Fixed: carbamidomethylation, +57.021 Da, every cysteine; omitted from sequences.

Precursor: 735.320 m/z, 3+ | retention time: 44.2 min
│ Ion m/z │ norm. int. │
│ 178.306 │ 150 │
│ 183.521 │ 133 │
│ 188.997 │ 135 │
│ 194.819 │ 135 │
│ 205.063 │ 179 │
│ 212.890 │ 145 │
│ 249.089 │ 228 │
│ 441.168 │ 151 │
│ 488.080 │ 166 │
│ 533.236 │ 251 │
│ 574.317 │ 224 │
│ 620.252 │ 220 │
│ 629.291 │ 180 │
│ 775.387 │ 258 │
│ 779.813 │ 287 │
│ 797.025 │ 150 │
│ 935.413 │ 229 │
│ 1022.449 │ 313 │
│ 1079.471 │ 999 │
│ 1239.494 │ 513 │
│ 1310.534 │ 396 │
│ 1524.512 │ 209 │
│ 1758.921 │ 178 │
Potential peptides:
1. GM(ox)SQLITM(ox)ACGSCSNENALK (99%)
Mods: oxidation on M2 and oxidation on M8; Intensity explained: 73%; Protein match: 4-aminobutyrate aminotransferase, mitochondrial (ABAT, P80404); Protein positions: 154-173; Organism: Homo sapiens
Fragment annotation:
* 205.063 = b2
* 249.089 = int. TM(ox)
* 533.236 = b5
* 574.317 = y5
* 620.252 = y11(2+)
* 629.291 = b6-NH3
* 775.387 = y7
* 779.813 = y14(2+)
* 935.413 = y8
* 1022.449 = y9
* 1079.471 = y10
* 1239.494 = y11
* 1310.534 = y12

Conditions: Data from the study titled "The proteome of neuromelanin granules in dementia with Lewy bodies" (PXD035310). Organism: Homo sapiens. Exploratory study of the proteome of neuromelanin granules and the surrounding substantia nigra tissue, isolated by laser microdissection from post-mortem brains of dementia with Lewy bodies cases and healthy controls. Global label-free data-dependent proteomics was validated by targeted parallel reaction monitoring. Digestion was done with trypsin. Spectra from Orbitrap Fusion Lumos, fragmentation method HCD.